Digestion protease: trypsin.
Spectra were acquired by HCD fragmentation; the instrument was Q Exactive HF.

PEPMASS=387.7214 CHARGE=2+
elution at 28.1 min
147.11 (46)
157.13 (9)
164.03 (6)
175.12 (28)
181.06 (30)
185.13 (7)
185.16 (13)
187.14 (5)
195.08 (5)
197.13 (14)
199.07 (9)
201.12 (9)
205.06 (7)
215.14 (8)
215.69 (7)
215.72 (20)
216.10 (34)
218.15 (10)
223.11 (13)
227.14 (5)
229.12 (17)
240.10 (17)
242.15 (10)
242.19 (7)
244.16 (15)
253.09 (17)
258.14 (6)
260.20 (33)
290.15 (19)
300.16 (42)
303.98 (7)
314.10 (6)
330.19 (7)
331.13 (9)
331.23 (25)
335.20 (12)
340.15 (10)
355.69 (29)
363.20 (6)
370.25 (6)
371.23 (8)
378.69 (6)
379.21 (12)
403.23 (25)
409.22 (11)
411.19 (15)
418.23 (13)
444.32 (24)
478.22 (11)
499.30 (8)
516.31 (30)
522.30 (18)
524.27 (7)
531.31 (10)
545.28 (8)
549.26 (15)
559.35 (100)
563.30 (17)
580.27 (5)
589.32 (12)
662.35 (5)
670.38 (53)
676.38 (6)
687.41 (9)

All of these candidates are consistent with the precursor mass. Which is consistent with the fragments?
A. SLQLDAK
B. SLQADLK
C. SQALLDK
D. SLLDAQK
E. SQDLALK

SQDLALK, choice E. Compare the matched b and y ions: 4 for A, 4 for B, 4 for C, 3 for D and 8 for E.

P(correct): 99%
Labelled peaks: 147.11 (y1+) | 199.07 (b2-NH3+) | 216.10 (b2+) | 242.19 (y2-H2O+) | 260.20 (y2+) | 300.16 (internal DLA) | 314.10 (b3-NH3+) | 331.13 (b3+) | 331.23 (y3+) | 335.20 (y6-H2O++) | 379.21 (precursor-NH3++) | 444.32 (y4+) | 559.35 (y5+) | 670.38 (y6-NH3+) | 687.41 (y6+)